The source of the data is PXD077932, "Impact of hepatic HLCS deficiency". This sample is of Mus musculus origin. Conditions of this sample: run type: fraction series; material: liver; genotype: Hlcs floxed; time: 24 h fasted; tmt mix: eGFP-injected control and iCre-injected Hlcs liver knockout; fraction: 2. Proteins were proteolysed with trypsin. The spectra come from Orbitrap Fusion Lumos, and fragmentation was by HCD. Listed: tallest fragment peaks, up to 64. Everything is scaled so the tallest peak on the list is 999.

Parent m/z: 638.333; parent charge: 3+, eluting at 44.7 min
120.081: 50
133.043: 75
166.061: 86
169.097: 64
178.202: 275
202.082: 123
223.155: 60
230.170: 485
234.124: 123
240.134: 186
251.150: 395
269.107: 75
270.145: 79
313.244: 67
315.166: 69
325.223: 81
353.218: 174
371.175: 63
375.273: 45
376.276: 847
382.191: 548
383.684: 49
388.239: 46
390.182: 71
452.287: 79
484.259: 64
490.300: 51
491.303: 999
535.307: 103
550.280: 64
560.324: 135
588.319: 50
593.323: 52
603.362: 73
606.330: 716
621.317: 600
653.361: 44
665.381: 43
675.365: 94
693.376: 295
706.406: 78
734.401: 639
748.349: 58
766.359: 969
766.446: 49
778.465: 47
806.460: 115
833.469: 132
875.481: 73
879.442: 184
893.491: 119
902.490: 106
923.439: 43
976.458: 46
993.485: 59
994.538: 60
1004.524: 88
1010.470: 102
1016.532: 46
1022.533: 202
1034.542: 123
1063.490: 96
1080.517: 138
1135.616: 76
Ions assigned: y1+ at 376.276, y2+ at 491.303, y3+ at 606.330, y4+ at 766.359, y4++ at 383.684, y5+ at 879.442, y6+ at 993.485, y7+ at 1080.517, b2+ at 251.150, b3+ at 382.191, b5+ at 550.280, b6+ at 621.317, b7+ at 734.401, b8+ at 833.469, b10+ at 1034.542, y3-H2O+ at 588.319, y4-H2O+ at 748.349, y6-NH3+ at 976.458, y7-NH3+ at 1063.490, b9-H2O+ at 902.490, b10-H2O+ at 1016.532, a2+ at 223.155, a6+ at 593.323, a7+ at 706.406, int. PA at 169.097, int. SN at 202.082, int. PAA at 240.134, int. HM at 269.107, int. SNL at 315.166, int. PAAL at 353.218, int. MPAA at 371.175, int. PAALV at 452.287, C(cam) immonium at 133.043, tag ion at 230.170
Ranked matches:
- IHMPAALVSNLC(+57.02)DDK(+229.16): secure, 99%
Modified residues: carbamidomethylation on C12 and a TMT 6/10/11-plex tag on K15
Share of listed intensity explained: 75%
From protein: Choline dehydrogenase, mitochondrial (Chdh, Q8BJ64)
Residues the ladder does not order: I1-H2, P4-A5